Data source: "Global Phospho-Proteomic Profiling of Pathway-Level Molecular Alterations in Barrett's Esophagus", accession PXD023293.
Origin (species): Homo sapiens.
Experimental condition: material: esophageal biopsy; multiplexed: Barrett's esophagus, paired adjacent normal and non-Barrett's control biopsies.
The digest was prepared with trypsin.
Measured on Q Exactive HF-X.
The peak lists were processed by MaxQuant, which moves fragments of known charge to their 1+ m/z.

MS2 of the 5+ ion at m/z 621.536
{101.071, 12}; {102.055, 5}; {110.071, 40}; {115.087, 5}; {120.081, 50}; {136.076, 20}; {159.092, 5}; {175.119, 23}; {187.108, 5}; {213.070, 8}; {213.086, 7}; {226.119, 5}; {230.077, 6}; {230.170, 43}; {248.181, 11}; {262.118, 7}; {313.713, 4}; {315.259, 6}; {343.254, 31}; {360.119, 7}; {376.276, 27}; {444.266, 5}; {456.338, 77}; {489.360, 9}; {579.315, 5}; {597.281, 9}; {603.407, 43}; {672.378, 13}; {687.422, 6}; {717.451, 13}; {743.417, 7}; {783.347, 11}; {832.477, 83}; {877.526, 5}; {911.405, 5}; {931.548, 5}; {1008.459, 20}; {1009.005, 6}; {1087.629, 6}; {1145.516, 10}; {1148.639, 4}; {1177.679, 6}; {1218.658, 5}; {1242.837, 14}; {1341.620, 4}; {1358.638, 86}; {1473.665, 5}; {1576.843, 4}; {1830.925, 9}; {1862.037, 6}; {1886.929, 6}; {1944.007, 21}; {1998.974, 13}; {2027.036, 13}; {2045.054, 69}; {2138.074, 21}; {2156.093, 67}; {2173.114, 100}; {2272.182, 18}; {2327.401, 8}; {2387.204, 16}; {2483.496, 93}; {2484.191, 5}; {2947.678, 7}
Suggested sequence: (+229.16)-LLFNDVQTLK(+229.16)DGRHPQGEQMYR
Confidence: 99%
Mods: a TMT 6/10/11-plex tag on the N-terminus and a TMT 6/10/11-plex tag on K10
Formula: C131[13C]8H221N37[15N]2O39S
Calculated mass: 3102.6439 Da
Cleavages seen: 17 of 21
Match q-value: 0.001
Source protein: Plectin (PLEC, Q15149)
Location: 588-609
Peak identities: 101.07 imm(Q), 102.06 imm(E), 110.07 imm(H), 120.08 imm(F), 136.08 imm(Y), 175.12 y1+, 226.12 int. PQ, 230.08 int. ND, 230.17 cleaved tag, 262.12 int. FN, 315.26 a1+, 343.25 b1+, 456.34 b2+, 597.28 y4+, 603.41 b3+, 687.42 int. TLK(+229.16)D, 717.45 b4+, 783.35 y6+, 832.48 b5+, 911.41 y7+, 931.55 b6+, 1008.46 y8+, 1145.52 y9+, 1341.62 y11-NH3+, 1358.64 y11+, 1473.67 y12+, 1830.93 y13+, 1944.01 y14+, 2027.04 y15-H2O+, 2045.05 y15+, 2156.09 y16-NH3+, 2173.11 y16+, 2272.18 y17+, 2387.20 y18+